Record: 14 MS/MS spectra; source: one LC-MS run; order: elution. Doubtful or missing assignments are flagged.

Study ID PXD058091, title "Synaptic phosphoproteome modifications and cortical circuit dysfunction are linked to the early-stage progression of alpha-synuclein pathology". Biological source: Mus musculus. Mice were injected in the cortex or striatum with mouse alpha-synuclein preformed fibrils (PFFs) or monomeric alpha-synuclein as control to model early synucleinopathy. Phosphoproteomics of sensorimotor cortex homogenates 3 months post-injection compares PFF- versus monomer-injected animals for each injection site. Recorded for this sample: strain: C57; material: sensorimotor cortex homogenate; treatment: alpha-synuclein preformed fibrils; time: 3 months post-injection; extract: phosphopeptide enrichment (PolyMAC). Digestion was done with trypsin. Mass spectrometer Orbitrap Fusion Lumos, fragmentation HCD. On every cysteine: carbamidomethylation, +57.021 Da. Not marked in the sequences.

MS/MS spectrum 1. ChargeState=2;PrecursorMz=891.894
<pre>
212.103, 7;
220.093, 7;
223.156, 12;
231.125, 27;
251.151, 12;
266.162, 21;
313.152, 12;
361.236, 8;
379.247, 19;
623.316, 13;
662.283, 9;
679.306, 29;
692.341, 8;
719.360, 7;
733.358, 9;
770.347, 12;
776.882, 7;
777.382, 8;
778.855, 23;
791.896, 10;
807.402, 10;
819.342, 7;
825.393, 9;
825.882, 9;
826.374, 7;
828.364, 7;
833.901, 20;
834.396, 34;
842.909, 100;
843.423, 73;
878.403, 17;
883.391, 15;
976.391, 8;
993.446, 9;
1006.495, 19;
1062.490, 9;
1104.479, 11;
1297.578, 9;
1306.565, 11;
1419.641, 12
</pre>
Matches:
1. HIEDS(+79.97)GEKPNTFSNK	0.55
Fragment ions: a2 (223.16), b2 (251.15), PNT internal (313.15), y6-H2O (692.34), y7 (807.40), p-H3PO4 2+ (842.91), b8-H3PO4 (878.40), p-NH3 2+ (883.39), b8 (976.39)

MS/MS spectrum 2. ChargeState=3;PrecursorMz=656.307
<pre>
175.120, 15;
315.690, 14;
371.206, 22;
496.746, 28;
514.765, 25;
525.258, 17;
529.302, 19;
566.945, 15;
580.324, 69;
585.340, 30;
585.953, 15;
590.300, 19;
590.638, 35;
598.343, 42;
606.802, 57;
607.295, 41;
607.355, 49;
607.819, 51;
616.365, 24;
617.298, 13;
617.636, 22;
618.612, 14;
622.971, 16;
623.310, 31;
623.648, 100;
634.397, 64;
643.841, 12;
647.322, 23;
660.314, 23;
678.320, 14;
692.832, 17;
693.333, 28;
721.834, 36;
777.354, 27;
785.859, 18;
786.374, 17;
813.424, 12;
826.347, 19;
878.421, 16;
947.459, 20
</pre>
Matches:
1. IGKQSEES(+79.97)PADDGELRR	0.80
2. IGKQS(+79.97)EESPADDGELRR	0.10
The fragments leave the site open.
Protein: Transcriptional regulator ATRX (Atrx, Q61687)
Fragment ions (best match): y1 (175.12), y5 2+ (315.69), y9 2+ (514.77), p-H3PO4 3+ (623.65), y12-H3PO4 2+ (678.32), y13-H3PO4 2+ (721.83), y14-H3PO4 2+ (785.86), y14-NH3 2+ (826.35), y16-H3PO4 2+ (878.42)

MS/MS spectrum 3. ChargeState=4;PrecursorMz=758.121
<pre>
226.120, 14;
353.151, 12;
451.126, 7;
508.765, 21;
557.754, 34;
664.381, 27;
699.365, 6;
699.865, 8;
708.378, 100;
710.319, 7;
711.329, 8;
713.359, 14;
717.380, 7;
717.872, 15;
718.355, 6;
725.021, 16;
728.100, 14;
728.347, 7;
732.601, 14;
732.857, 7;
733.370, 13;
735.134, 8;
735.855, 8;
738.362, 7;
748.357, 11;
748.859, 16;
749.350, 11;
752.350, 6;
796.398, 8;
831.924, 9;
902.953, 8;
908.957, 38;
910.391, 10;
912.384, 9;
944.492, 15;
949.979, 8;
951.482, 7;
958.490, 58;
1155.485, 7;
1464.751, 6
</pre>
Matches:
1. TNHVSKEEAGVPRGEGPAVPGDT(+79.97)PPPTPR	0.60
Fragment ions: GPA internal (226.12), PGDT(+79.97) internal (451.13), y10-H3PO4 2+ (508.77), y10 2+ (557.75), y6 (664.38), y14-NH3 2+ (711.33), y28 4+ (732.86), b7 (796.40), b18 2+ (908.96), b19-NH3 2+ (949.98), b19 2+ (958.49)

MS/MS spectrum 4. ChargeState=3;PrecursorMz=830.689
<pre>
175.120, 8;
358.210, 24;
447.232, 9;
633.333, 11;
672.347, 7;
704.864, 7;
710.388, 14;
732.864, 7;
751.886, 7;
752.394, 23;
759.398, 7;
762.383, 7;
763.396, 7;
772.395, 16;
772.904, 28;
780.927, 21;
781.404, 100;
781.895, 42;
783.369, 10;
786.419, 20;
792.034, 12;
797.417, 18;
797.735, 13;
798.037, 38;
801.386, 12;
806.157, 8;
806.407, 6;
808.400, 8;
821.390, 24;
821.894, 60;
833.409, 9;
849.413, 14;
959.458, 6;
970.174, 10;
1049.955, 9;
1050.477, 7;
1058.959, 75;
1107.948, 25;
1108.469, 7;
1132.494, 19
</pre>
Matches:
1. KFPDRLADDEGDS(+79.97)DSESVGQSR	0.90
Modified residues: phosphorylation on S13
Bond coverage: 6 of 21
Protein: Tyrosine-protein kinase BAZ1B (Baz1b, Q9Z277)
Fragment ions: y1 (175.12), y4 (447.23), y6 (633.33), y7 (762.38), p-H3PO4 3+ (798.04), y8 (849.41), y20-H3PO4 2+ (1058.96), y20 2+ (1107.95), y21-H3PO4 2+ (1132.49)

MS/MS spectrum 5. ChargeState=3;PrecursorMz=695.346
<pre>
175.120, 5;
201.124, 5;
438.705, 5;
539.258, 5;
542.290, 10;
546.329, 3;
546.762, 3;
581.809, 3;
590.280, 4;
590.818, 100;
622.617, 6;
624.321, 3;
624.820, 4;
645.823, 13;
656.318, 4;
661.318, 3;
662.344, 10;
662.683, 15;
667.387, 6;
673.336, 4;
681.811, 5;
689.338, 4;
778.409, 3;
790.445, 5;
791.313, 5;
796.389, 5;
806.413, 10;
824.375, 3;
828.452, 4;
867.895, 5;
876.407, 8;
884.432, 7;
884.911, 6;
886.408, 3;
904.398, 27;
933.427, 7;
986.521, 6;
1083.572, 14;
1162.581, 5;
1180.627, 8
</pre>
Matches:
1. TPRDS(+79.97)PGIPPSAGAHQLFR	0.70
2. T(+79.97)PRDSPGIPPSAGAHQLFR	0.20
The fragments leave the site open.
Protein: Ribosomal protein S6 kinase alpha-1 (Rps6ka1, P18653)
Fragment ions (best match): y1 (175.12), b5-H3PO4 (539.26), y10 2+ (542.29), y11-H2O 2+ (581.81), y11 2+ (590.82), p-H3PO4 3+ (662.68), p-H2O 3+ (689.34), b7 (791.31), b8-H3PO4 (806.41), y7 (828.45), a8 (876.41), b8 (904.40), y9 (986.52), y10 (1083.57), y11 (1180.63)

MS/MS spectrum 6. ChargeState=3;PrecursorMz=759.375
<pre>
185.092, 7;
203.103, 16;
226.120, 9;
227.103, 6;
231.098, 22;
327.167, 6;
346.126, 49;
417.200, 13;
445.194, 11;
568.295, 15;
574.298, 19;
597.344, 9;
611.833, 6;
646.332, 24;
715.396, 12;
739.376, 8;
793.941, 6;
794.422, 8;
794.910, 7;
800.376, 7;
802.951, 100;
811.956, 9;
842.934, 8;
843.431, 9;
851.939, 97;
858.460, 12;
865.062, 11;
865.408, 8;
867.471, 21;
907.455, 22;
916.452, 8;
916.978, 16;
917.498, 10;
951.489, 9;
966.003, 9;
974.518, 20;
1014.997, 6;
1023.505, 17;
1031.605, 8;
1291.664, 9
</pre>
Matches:
1. TEDVEPQSVPLLARS(+79.97)PSTNR	0.85
Modified residues: phosphorylation on S15
Bond coverage: 7 of 19
Protein: Receptor-type tyrosine-protein phosphatase alpha (Ptpra, P18052)
Fragment ions: PS internal (185.09), a2 (203.10), PQ internal (226.12), EP internal (227.10), b2 (231.10), b3 (346.13), a4 (417.20), b4 (445.19), y5 (574.30), y11-H3PO4 2+ (597.34), y11 2+ (646.33), y13 2+ (739.38), y14-NH3 2+ (794.91), y15-H3PO4 2+ (802.95), y15-H2O 2+ (842.93), y15-NH3 2+ (843.43), y15 2+ (851.94), y16-H3PO4 2+ (867.47), y16-H2O 2+ (907.46), y16 2+ (916.45), y17 2+ (966.00), y18-H3PO4 2+ (974.52), y18-NH3 2+ (1015.00), y18 2+ (1023.51), y11 (1291.66)

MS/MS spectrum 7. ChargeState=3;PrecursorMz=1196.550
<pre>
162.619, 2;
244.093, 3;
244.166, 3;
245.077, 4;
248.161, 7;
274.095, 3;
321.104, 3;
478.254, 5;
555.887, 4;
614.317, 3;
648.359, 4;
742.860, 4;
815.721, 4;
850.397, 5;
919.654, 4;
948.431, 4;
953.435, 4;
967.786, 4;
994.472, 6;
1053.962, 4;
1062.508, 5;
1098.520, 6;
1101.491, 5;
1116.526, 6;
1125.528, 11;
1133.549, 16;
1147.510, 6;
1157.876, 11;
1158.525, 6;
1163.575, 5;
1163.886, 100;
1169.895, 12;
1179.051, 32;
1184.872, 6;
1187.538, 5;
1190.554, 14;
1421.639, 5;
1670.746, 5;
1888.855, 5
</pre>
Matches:
1. DELSLEDSSRGESPVTADVSRGS(+79.97)PECVGLTETK	0.50
2. DELSLEDSSRGESPVTADVS(+79.97)RGSPECVGLTETK	0.10
The fragments leave the site open.
Fragment ions (best match): b2 (245.08), y2 (248.16), y4 (478.25), y6 (648.36), y15 2+ (850.40), b19 2+ (994.47), y10-NH3 (1116.53), y10 (1133.55), p-H3PO4 3+ (1163.89), b23-H3PO4 2+ (1179.05), p-H2O 3+ (1190.55), b27-H3PO4 2+ (1421.64), b31 2+ (1670.75), b18 (1888.86)

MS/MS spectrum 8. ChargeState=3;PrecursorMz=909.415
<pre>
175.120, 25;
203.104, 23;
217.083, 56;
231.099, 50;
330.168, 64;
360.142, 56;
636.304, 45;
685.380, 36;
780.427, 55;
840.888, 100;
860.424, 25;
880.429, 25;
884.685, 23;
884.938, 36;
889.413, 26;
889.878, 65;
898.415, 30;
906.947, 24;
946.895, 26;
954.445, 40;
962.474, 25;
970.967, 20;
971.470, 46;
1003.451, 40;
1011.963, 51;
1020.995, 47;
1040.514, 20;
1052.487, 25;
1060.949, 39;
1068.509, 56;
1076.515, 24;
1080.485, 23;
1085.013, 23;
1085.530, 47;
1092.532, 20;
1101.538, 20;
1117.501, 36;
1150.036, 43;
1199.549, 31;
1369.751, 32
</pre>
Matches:
1. SELYLDLNPDQS(+79.97)PTEQDDRTPGR	0.90
Modified residues: phosphorylation on S12
Bond coverage: 8 of 22
Protein: Formin-1 (Fmn1, Q05860)
Fragment ions: y1 (175.12), TE-CO internal (203.10), b2 (217.08), TE internal (231.10), b3 (330.17), y11 2+ (636.30), y15-H3PO4 2+ (840.89), y15 2+ (889.88), y16 2+ (946.90), y17-H3PO4 2+ (954.45), y18-H3PO4 2+ (1011.96), y18 2+ (1060.95), y19-H3PO4 2+ (1068.51), y19 2+ (1117.50), y20-H3PO4 2+ (1150.04)

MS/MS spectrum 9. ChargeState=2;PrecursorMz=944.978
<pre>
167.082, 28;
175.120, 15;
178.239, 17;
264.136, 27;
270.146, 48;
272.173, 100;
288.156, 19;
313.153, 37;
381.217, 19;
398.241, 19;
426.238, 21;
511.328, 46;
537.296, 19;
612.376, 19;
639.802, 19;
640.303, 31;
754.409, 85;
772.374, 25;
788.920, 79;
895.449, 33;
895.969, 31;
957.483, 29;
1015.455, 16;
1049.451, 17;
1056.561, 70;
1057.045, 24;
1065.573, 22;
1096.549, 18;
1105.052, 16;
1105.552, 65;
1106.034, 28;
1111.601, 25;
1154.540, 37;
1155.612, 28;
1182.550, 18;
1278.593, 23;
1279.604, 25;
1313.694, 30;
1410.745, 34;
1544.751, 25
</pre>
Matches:
1. TIS(+79.97)PPSAVVETDTPPIGK	0.95
Modified residues: phosphorylation on S3
Bond coverage: 8 of 17
Protein: Protein cordon-bleu (Cobl, Q5NBX1)
Fragment ions: b4-H3PO4 (381.22), y5 (511.33), y6 (612.38), y15 2+ (754.41), y16-H3PO4 2+ (788.92), p-H3PO4 2+ (895.97), y9 (957.48), y10 (1056.56), y11 (1155.61), y13 (1313.69), y14 (1410.75)

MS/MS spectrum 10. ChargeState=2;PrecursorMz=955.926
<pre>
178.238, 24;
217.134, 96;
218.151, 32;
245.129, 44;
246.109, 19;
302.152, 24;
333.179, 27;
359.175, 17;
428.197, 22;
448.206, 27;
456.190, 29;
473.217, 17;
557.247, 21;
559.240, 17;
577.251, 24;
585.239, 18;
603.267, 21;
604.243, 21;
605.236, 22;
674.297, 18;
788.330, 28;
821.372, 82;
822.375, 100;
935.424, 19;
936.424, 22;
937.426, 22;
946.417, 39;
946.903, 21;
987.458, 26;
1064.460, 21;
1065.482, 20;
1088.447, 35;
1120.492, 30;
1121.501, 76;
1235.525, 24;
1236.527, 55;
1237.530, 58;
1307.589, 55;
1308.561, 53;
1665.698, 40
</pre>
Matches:
1. ELTEEKETAFEFLS(+79.97)SA	0.50
2. ELTEEKETAFEFLSS(+79.97)A	0.05
The fragments leave the site open.
Fragment ions (best match): y3-H3PO4 (246.11), b4 (473.22), y5 (604.24), p-H2O 2+ (946.90), b11 (1307.59)

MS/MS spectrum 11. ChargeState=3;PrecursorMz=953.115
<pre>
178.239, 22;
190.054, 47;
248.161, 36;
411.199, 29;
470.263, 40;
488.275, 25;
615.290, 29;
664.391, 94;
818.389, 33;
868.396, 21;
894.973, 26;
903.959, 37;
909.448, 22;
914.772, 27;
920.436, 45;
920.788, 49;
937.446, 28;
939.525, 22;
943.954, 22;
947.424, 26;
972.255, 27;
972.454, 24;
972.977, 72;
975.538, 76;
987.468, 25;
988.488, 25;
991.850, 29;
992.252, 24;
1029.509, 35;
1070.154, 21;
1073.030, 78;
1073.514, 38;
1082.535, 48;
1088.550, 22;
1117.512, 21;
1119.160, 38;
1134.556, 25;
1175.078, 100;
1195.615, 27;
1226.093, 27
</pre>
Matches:
1. GNS(+79.97)GLGFSIAGGTDNPHIGDDSSIFITK	0.90
Modified residues: phosphorylation on S3
Bond coverage: 8 of 27
Protein: Disks large homolog 1 (Dlg1, Q811D0)
Fragment ions: y2 (248.16), b5-H3PO4 (411.20), b7-H3PO4 (615.29), p-H3PO4 3+ (920.44), y18 2+ (937.45), p-NH3 3+ (947.42), y19 2+ (972.98), y20 2+ (1029.51), y21 2+ (1073.03), y10 (1082.54), y23 2+ (1175.08), y11 (1195.62)

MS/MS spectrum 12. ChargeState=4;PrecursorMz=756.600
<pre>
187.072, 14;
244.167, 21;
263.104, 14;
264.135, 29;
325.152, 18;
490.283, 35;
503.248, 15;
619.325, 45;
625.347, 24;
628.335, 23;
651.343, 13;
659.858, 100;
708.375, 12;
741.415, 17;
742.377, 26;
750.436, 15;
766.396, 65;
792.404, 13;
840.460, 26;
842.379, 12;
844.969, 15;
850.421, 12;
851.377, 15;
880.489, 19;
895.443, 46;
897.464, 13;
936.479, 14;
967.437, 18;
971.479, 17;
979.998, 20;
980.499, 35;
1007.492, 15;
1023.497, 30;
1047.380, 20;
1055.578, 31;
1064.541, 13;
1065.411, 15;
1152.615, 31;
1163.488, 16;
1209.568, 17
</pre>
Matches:
1. S(+79.97)PGTPAGEGSGSPPKWQIGEQEFEALMR	0.65
2. SPGT(+79.97)PAGEGSGSPPKWQIGEQEFEALMR	0.15
3. SPGTPAGEGSGS(+79.97)PPKWQIGEQEFEALMR	0.05
The fragments leave the site open.
Protein: Alpha-adducin (Add1, Q9QYC0)
Fragment ions (best match): b4-H3PO4 (325.15), y4 (490.28), y8-H2O 2+ (503.25), y5 (619.33), PPKWQI internal (750.44), y6 (766.40), b17 2+ (851.38), y7 (895.44), y16-NH3 2+ (971.48), y16 2+ (980.00), y16 2+ isotope (980.50), y8 (1023.50), b12-H2O (1047.38), y10 (1209.57)

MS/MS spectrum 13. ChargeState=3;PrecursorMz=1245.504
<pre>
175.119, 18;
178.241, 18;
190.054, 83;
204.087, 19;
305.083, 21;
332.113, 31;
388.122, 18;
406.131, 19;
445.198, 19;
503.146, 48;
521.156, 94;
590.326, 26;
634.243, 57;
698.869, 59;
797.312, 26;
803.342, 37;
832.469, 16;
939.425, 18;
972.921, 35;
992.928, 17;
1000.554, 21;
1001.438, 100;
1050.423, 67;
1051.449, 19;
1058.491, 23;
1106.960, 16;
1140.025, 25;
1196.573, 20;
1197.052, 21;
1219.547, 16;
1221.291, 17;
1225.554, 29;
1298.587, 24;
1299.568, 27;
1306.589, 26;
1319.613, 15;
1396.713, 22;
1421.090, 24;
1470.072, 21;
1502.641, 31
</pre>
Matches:
1. (+42.01)-M(+15.99)DTDLYDEFGNYIGPELDS(+79.97)DEDDDELGRETK	0.90
Modified residues: acetylation on the N-terminus, oxidation on M1 and phosphorylation on S19
Bond coverage: 11 of 30
Protein: 116 kDa U5 small nuclear ribonucleoprotein component (Eftud2, O08810)
Fragment ions: b1 (190.05), b2 (305.08), DTD internal (332.11), b3-H2O (388.12), b3 (406.13), DTDL internal (445.20), b4-H2O (503.15), b4 (521.16), y5 (590.33), b5 (634.24), b6 (797.31), y14-H3PO4 2+ (803.34), y7 (832.47), y17-H3PO4 2+ (972.92), y18-H3PO4 2+ (1001.44), y18 2+ (1050.42), y19 2+ (1106.96), y23-H3PO4 2+ (1298.59), y11 (1306.59)

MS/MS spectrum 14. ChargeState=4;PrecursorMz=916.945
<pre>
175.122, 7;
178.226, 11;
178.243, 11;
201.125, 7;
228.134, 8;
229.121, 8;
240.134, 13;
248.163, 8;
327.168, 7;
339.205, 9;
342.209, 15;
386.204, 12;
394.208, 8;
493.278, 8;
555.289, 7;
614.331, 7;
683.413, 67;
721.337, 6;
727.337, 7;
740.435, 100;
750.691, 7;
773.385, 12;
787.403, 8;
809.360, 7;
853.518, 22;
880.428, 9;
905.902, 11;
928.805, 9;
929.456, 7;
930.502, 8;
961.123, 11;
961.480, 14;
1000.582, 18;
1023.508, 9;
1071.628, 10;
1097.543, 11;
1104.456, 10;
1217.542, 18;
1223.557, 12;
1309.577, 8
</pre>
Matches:
1. ASLNPFDEDDLSS(+79.97)PTEGAISPAAVEAFLGPPAAVTK	0.45
2. ASLNPFDEDDLSSPTEGAIS(+79.97)PAAVEAFLGPPAAVTK	0.40
The fragments leave the site open.
Fragment ions (best match): y4-NH3 2+ (201.13), LN internal (228.13), DL internal (229.12), PAA internal (240.13), y2 (248.16), SPAA internal (327.17), PAAV internal (339.21), y7 2+ (342.21), b4 (386.20), y7 (683.41), b7-H2O (727.34), y8 (740.44), y9 (853.52), y10 (1000.58), y11 (1071.63), b10 (1104.46), b11 (1217.54)